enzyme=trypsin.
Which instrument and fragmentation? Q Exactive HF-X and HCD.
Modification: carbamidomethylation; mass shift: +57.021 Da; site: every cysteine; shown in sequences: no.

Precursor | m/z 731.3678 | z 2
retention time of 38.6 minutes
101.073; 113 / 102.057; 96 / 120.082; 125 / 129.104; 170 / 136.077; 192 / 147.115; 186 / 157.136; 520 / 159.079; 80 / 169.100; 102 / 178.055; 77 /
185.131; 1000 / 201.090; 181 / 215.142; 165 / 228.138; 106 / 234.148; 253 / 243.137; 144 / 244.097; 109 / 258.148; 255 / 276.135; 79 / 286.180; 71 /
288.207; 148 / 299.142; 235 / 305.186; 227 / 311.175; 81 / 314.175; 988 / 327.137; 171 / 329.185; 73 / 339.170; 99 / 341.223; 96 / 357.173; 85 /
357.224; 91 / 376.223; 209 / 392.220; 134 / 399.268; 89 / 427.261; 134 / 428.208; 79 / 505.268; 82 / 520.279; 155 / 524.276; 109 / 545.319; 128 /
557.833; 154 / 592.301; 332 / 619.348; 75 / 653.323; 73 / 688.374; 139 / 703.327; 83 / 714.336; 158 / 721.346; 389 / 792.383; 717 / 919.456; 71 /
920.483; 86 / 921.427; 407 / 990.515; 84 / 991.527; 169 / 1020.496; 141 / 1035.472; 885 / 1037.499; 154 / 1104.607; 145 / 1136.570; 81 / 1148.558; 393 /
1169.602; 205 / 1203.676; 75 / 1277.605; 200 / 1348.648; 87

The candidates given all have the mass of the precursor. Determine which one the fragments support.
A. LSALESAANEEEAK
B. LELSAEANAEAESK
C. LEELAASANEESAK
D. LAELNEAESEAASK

D, sequence LAELNEAESEAASK.

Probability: 0.99
Identified fragments:
102.057: Imm-E
129.104: y1-H2O
147.115: y1
157.136: a2
159.079: internal-AS
185.131: b2
201.090: internal-AE
215.142: internal-EL-CO
228.138: internal-LN
234.148: y2
243.137: internal-EL
244.097: internal-NE
286.180: a3
305.186: y3
314.175: b3
376.223: y4
399.268: a4
427.261: b4
505.268: y5
524.276: b5-NH3
592.301: y6
653.323: b6-NH3
721.346: y7
792.383: y8
921.427: y9
1035.472: y10
1148.558: y11
1277.605: y12
1348.648: y13